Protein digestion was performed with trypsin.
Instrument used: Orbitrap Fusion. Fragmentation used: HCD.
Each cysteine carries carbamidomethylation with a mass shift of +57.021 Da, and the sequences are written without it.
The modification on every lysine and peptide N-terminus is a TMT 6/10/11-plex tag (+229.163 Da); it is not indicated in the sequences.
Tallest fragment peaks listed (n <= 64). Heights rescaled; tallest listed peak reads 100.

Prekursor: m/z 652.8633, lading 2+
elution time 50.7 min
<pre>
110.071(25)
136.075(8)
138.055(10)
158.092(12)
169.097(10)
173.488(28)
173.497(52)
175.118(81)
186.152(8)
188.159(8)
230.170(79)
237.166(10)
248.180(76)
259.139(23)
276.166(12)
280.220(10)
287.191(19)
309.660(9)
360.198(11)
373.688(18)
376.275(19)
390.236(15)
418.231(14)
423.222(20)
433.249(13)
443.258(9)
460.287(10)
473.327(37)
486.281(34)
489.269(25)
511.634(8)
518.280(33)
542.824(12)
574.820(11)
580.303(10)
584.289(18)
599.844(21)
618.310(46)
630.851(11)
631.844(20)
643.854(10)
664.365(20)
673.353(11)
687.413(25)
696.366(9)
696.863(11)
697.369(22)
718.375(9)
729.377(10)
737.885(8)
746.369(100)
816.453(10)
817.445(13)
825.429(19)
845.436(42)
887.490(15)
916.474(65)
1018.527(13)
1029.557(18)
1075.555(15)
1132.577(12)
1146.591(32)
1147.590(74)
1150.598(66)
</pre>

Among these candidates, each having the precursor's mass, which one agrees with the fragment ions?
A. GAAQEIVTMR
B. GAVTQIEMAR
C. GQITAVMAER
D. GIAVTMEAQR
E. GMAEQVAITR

(E)

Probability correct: 0.99
Labelled peaks:
- b5, 746.369
- y1, 175.118
- cleaved tag, 230.170
- b7, 916.474
- b4, 618.310
- b6, 845.436
- b3, 489.269
- y6, 687.413
- y2-NH3, 259.139
- b1, 287.191
- b8, 1029.557
- y8, 887.490
- a2, 390.236
- b2, 418.231
- a6, 817.445
- y9, 1018.527
- y2, 276.166
- y1-NH3, 158.092
- p-H2O²⁺, 643.854
- y4, 460.287
- y7, 816.453
- a5, 718.375
- y4-NH3, 443.258